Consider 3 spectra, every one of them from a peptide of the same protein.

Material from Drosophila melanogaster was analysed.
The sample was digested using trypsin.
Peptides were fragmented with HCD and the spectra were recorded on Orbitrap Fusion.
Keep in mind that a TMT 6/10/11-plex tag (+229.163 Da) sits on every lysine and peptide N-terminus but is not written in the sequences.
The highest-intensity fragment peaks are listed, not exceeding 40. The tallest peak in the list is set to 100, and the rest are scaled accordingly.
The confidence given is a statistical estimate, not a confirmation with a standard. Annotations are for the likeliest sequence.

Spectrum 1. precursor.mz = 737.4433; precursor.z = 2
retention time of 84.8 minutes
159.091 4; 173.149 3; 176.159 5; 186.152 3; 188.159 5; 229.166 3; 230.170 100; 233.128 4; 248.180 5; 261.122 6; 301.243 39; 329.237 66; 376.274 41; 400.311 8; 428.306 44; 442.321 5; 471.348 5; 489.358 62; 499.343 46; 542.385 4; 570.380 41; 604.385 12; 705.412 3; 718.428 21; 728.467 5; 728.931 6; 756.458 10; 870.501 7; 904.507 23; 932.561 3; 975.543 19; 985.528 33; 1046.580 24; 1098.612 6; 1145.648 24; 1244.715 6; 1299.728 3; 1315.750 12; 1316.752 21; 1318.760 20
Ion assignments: 376.274 y1 | 489.358 y2 | 604.385 y3 | 718.428 y4 | 904.507 y5 | 975.543 y6 | 1046.580 y7 | 1145.648 y8 | 329.237 b1 | 428.306 b2 | 499.343 b3 | 570.380 b4 | 756.458 b5 | 870.501 b6 | 985.528 b7 | 1098.612 b8 | 301.243 a1 | 400.311 a2 | 471.348 a3 | 542.385 a4 | 728.467 a5 | 728.931 p-NH3(2+) | 159.091 imm W | 230.170 cleaved tag
Proposed sequence: VVAAWNDLK
Match confidence: 99%
Other contenders: none close

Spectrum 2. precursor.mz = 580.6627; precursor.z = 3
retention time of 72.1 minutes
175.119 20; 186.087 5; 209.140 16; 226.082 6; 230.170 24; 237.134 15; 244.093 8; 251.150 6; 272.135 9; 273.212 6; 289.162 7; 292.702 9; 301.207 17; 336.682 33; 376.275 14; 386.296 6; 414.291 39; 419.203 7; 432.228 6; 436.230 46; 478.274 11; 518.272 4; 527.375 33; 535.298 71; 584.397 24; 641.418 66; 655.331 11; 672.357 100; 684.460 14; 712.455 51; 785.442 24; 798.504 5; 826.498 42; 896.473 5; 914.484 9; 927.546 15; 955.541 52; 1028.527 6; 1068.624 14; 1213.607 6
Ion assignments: 175.119 y1 | 289.162 y2 | 436.230 y3 | 535.298 y4 | 672.357 y5 | 336.682 y5(2+) | 785.442 y6 | 914.484 y7 | 1028.527 y8 | 1213.607 y11 | 301.207 b1 | 414.291 b2 | 527.375 b3 | 584.397 b4 | 641.418 b5 | 712.455 b6 | 826.498 b7 | 955.541 b8 | 1068.624 b9 | 272.135 y2-NH3 | 419.203 y3-NH3 | 518.272 y4-NH3 | 655.331 y5-NH3 | 896.473 y7-H2O | 273.212 a1 | 386.296 a2 | 684.460 a6 | 798.504 a7 | 927.546 a8 | 186.087 int. AN | 209.140 int. HV-CO | 226.082 int. NE-H2O | 237.134 int. HV | 244.093 int. NE | 251.150 int. IH | 230.170 cleaved tag
Proposed sequence: ALLGGANEIHVFNR
Match confidence: 99%
Other contenders: none close

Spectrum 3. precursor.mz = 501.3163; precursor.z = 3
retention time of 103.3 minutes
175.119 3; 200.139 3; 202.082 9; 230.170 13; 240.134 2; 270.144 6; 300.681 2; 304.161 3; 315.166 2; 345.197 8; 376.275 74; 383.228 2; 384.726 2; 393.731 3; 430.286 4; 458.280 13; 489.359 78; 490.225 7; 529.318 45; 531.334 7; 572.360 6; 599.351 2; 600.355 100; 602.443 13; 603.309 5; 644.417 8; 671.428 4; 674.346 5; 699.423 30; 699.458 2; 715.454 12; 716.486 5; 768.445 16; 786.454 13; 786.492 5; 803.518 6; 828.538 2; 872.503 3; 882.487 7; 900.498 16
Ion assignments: 376.275 y1 | 489.359 y2 | 602.443 y3 | 716.486 y4 | 803.518 y5 | 345.197 b1 | 458.280 b2 | 529.318 b3 | 600.355 b4 | 699.423 b5 | 786.454 b6 | 900.498 b7 | 699.458 y4-NH3 | 786.492 y5-NH3 | 768.445 b6-H2O | 882.487 b7-H2O | 430.286 a2 | 572.360 a4 | 671.428 a5 | 872.503 a7 | 202.082 int. SN | 315.166 int. SNL | 230.170 cleaved tag
Proposed sequence: DLAAVSNLLK
Match confidence: 99%
Other contenders: none close

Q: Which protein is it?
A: Karst, isoform E (kst, A8JNJ6).